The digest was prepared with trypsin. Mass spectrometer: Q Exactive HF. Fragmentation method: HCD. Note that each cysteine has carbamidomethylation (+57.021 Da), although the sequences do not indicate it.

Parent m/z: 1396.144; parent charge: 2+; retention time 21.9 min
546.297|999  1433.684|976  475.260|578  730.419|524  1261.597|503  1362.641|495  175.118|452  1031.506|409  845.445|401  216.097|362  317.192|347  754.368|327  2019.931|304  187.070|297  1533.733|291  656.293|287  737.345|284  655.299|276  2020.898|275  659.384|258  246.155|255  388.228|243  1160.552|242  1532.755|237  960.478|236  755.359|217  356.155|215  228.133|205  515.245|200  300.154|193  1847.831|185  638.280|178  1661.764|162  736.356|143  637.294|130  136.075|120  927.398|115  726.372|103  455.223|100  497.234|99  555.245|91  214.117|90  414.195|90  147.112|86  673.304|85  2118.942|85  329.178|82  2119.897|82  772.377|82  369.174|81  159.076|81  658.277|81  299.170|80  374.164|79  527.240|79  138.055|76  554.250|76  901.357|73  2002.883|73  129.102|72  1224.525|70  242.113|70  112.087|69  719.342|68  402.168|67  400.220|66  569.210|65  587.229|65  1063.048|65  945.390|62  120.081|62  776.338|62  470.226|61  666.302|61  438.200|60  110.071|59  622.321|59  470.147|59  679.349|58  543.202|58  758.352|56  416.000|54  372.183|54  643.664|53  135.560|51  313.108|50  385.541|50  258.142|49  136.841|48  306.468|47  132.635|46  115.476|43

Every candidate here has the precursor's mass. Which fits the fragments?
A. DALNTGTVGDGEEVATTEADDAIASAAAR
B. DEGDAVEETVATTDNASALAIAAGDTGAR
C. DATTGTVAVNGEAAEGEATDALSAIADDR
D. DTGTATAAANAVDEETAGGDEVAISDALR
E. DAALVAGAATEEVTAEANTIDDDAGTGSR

Candidate A, DALNTGTVGDGEEVATTEADDAIASAAAR. For the b and y ions, the match counts are 25 for A, 3 for B, 3 for C, 1 for D and 2 for E.

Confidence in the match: 0.99
Fragment annotation:
  175.118 y1
  246.155 y2
  317.192 y3
  388.228 y4
  475.260 y5
  546.297 y6
  659.384 y7
  730.419 y8
  845.445 y9
  960.478 y10
  1031.506 y11
  1160.552 y12
  1261.597 y13
  1362.641 y14
  1433.684 y15
  1532.755 y16
  1661.764 y17
  1847.831 y19
  2019.931 y21
  2118.942 y22
  187.070 b2
  300.154 b3
  414.195 b4
  515.245 b5
  673.304 b7
  772.377 b8
  758.352 y16-NH3²⁺
  2002.883 y21-NH3
  497.234 b5-H2O
  554.250 b6-H2O
  555.245 b6-NH3
  655.299 b7-H2O
  656.293 b7-NH3
  754.368 b8-H2O
  755.359 b8-NH3
  927.398 b10-NH3
  159.076 a2
  214.117 internal AAA
  216.097 internal NT
  228.133 internal LN
  258.142 internal GTV
  299.170 internal ALN
  329.178 internal LNT
  374.164 internal NTGT
  400.220 internal ALNT
  112.087 imm. R-NH3